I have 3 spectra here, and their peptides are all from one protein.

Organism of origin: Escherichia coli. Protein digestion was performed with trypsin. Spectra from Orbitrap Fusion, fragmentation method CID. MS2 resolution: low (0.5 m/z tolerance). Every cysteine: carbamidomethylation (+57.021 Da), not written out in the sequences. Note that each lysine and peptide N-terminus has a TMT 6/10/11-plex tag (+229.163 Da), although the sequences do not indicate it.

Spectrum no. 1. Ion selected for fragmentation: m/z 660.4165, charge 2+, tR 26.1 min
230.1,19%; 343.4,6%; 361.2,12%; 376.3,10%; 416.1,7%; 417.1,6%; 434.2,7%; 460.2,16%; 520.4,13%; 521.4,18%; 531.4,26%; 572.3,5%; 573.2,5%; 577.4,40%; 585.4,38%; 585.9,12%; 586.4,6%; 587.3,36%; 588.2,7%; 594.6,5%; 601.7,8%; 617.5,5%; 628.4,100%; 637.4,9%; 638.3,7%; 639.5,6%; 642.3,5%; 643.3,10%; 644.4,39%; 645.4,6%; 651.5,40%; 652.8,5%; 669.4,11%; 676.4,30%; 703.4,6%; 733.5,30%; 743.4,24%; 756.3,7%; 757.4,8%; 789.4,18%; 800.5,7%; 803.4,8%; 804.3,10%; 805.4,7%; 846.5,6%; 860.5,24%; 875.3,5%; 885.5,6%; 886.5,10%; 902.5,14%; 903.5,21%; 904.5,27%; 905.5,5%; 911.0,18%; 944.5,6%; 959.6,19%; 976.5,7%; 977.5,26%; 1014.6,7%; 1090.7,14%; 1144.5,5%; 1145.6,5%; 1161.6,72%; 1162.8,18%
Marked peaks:
* 376.3 = y1
* 520.4 = y3
* 577.4 = y4
* 676.4 = y5
* 789.4 = y6
* 860.5 = y7
* 959.6 = y8
* 361.2 = b1
* 460.2 = b2
* 531.4 = b3
* 644.4 = b4
* 743.4 = b5
* 800.5 = b6
* 944.5 = b8
* 651.5 = parent-H2O^2+
* 645.4 = b4 isotope
Best match: MVAIVGGSK
ID confidence: 99%
Also possible: none in contention

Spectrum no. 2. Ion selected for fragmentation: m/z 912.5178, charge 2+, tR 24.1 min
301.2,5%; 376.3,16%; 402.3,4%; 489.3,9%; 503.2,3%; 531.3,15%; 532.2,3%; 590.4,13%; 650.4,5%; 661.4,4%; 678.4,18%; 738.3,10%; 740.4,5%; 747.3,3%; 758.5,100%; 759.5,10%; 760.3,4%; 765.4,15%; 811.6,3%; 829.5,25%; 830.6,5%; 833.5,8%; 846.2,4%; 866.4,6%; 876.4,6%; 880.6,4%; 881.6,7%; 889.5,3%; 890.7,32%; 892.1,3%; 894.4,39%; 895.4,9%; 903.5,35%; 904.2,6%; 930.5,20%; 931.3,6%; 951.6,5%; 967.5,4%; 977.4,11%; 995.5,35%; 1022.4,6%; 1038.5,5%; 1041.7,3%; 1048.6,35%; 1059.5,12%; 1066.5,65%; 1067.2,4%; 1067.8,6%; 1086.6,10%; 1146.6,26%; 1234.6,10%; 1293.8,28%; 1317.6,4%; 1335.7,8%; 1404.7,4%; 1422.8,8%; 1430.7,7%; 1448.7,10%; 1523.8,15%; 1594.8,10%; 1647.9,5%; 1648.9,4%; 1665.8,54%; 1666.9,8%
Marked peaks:
* 376.3 = y1
* 489.3 = y2
* 590.4 = y3
* 661.4 = y4
* 758.5 = y5
* 829.5 = y6
* 930.5 = y7
* 1059.5 = y8
* 1146.6 = y9
* 1293.8 = y10
* 1422.8 = y11
* 1523.8 = y12
* 301.2 = b1
* 402.3 = b2
* 531.3 = b3
* 678.4 = b4
* 765.4 = b5
* 894.4 = b6
* 995.5 = b7
* 1066.5 = b8
* 1234.6 = b10
* 1335.7 = b11
* 1448.7 = b12
* 740.4 = y5-H2O
* 811.6 = y6-H2O
* 1041.7 = y8-H2O
* 1404.7 = y11-H2O
* 747.3 = b5-H2O
* 876.4 = b6-H2O
* 977.4 = b7-H2O
* 1048.6 = b8-H2O
* 1317.6 = b11-H2O
* 1430.7 = b12-H2O
* 503.2 = a3
* 650.4 = a4
* 866.4 = a6
* 967.5 = a7
* 1038.5 = a8
* 903.5 = parent-H2O^2+
* 532.2 = b3 isotope
* 759.5 = y5 isotope
* 830.6 = y6 isotope
* 895.4 = b6 isotope
Best match: ATEFSETAPATLK
ID confidence: 99%
Also possible: none in contention

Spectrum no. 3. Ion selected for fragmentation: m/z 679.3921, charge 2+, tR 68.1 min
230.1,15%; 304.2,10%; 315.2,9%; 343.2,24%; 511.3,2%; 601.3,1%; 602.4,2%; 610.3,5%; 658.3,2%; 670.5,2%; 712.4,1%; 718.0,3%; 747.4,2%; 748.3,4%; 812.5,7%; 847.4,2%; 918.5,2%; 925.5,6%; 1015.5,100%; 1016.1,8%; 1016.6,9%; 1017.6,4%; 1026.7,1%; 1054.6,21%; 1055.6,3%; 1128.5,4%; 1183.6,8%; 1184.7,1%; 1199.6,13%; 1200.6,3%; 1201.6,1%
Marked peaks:
* 304.2 = y2
* 748.3 = y6
* 847.4 = y7
* 918.5 = y8
* 1015.5 = y9
* 343.2 = b1
* 511.3 = b3
* 610.3 = b4
* 812.5 = b6
* 925.5 = b7
* 1054.6 = b8
* 1183.6 = b9
* 315.2 = a1
* 670.5 = parent-H2O^2+
* 1055.6 = b8 isotope
* 1184.7 = b9 isotope
Best match: LPAVAMLEER
ID confidence: 99%
Also possible: none in contention

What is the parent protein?
Phosphoglycerate kinase (pgk, Q8XD03).

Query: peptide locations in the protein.
MVAIVGGSK (185-193), ATEFSETAPATLK (260-272), LPAVAMLEER (375-384).

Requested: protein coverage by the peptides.
Out of 387 residues, 32; that is 8%.